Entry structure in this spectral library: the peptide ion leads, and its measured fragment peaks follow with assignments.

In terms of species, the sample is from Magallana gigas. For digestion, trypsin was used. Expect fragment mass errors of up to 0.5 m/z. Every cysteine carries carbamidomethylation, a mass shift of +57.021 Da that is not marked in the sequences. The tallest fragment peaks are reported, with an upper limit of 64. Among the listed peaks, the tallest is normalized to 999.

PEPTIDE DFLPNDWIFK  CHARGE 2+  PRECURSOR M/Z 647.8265
217.07	13	?
235.12	152	a2
263.12	200	b2
264.08	10	?
294.22	16	?
331.25	23	?
376.24	144	b3
377.21	16	b3 iso1
453.36	10	?
460.37	138	y7^2
499.65	16	?
516.84	270	y8^2
549.40	61	?
593.40	13	?
598.98	51	?
601.35	11	?
603.48	11	?
619.32	11	?
626.40	16	?
627.33	21	?
629.29	34	?
630.36	41	?
631.36	10	?
633.39	11	?
634.60	11	?
635.48	21	?
638.56	61	?
639.30	21	?
670.34	11	?
678.69	10	?
688.33	15	?
745.41	64	?
746.34	19	?
781.23	11	?
782.52	16	?
787.55	11	?
790.84	22	?
791.50	24	?
801.33	15	?
822.43	14	?
844.46	33	?
845.52	15	?
848.59	12	?
897.71	19	?
898.60	11	?
919.46	999	y7
920.43	274	y7 iso1
921.03	14	?
943.43	11	?
998.47	12	?
1001.39	11	?
1032.47	75	y8
1033.45	29	y8 iso1
1097.58	11	?
1148.45	20	?
Chance of being right: 0.99

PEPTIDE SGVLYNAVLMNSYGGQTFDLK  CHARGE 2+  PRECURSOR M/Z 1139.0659
522.30	98	y4
617.38	103	b6-17
623.47	230	y5
624.38	187	?
687.44	110	b7-18
688.39	233	b7-17
689.36	97	b7-17 iso1
705.50	127	b7
786.52	105	b8-18
787.49	297	b8-17
788.47	124	b8-17 iso1
804.52	207	b8
805.43	106	b8 iso1
808.47	244	y7
809.44	127	y7 iso1
865.51	646	y8
866.55	262	y8 iso1
876.28	165	?
899.63	101	b9-18
900.59	235	b9-17
917.63	307	b9
918.56	143	b9 iso1
1028.52	370	y9
1029.59	188	y9 iso1
1030.60	159	?
1031.55	155	?
1032.64	115	?
1048.55	420	b10
1049.57	144	b10 iso1
1098.82	106	?
1115.61	467	y10
1116.62	282	y10 iso1
1121.79	331	?
1212.62	115	y11-17
1213.61	97	y11-17 iso1
1229.62	858	y11
1230.61	507	y11 iso1
1231.56	152	?
1249.64	190	b12
1283.79	149	?
1343.64	118	y12-17
1344.64	113	y12-17 iso1
1360.68	792	y12
1361.65	568	y12 iso1
1362.69	159	?
1394.74	105	b13-18
1395.77	125	b13-17
1396.83	135	b13-17 iso1
1412.74	145	b13
1456.76	148	y13-17
1473.78	999	y13
1474.73	701	y13 iso1
1475.76	214	?
1572.83	268	y14
1573.85	215	y14 iso1
1574.81	104	?
1643.89	121	y15
1644.99	98	y15 iso1
1654.84	165	b16
1751.03	143	?
1752.03	102	?
1757.92	161	y16
1758.91	150	y16 iso1
1904.43	98	?
Chance of being right: 0.99

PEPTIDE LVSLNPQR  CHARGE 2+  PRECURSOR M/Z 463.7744
175.13	27	y1
185.18	180	a2
213.19	192	b2
217.19	32	?
245.20	30	?
300.29	51	b3
333.28	30	?
357.86	57	?
389.92	444	?
390.83	58	?
395.30	76	b4-18
400.35	209	y3
405.60	29	?
407.43	38	?
412.46	29	?
413.46	43	?
419.46	27	?
429.32	27	?
430.57	38	?
431.45	32	?
434.40	25	?
436.39	36	?
437.31	46	?
440.57	26	?
441.42	34	?
445.19	70	?
446.16	129	?
447.03	63	?
448.05	31	?
449.20	27	?
450.21	26	?
451.20	57	?
452.13	96	?
454.07	367	?
454.99	796	p-18^2
455.87	51	?
457.04	61	?
457.74	29	?
478.47	31	?
503.50	26	?
509.39	37	b5-18
510.36	31	?
514.29	166	y4
515.20	30	y4 iso1
527.31	119	b5
529.47	28	?
546.71	132	?
572.49	52	?
573.48	28	?
587.47	30	?
617.39	45	?
627.40	79	y5
637.63	26	?
649.35	30	?
679.46	26	?
680.60	32	?
681.35	139	?
682.31	56	?
683.32	25	?
685.44	41	?
714.45	999	y6
715.46	146	y6 iso1
778.40	39	?
779.42	25	?
Chance of being right: 0.99

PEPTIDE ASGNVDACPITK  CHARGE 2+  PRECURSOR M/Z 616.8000
258.19	97	?
286.22	107	?
357.25	70	?
384.31	88	?
412.27	140	b5-17
429.26	210	b5
458.35	233	y4
459.37	61	y4 iso1
488.31	73	?
502.40	63	?
522.43	67	?
537.62	111	?
542.32	76	?
543.63	100	?
544.31	160	b6
550.40	65	?
559.49	63	?
566.51	75	?
567.38	66	?
568.40	73	?
571.47	63	?
572.45	132	?
573.37	68	?
580.37	95	?
581.57	200	y11^2
583.51	159	?
584.39	80	?
585.35	77	?
586.31	86	?
587.61	86	?
589.43	102	?
590.47	110	?
593.48	102	?
594.55	126	?
598.20	503	b7-17
599.31	754	?
600.29	158	?
601.36	111	?
604.54	140	?
605.64	105	?
607.13	620	?
608.01	999	p-18^2
608.80	157	?
689.40	222	y6
690.41	109	y6 iso1
700.70	67	?
701.46	66	?
749.68	168	?
750.42	89	?
758.27	85	b8-17
760.40	67	?
775.40	91	b8
804.44	834	y7
805.43	280	y7 iso1
815.50	115	?
816.44	72	?
874.42	126	?
875.47	108	?
903.47	143	y8
904.45	94	y8 iso1
945.48	210	?
946.47	301	?
947.54	86	?
1086.51	66	b11
Chance of being right: 0.99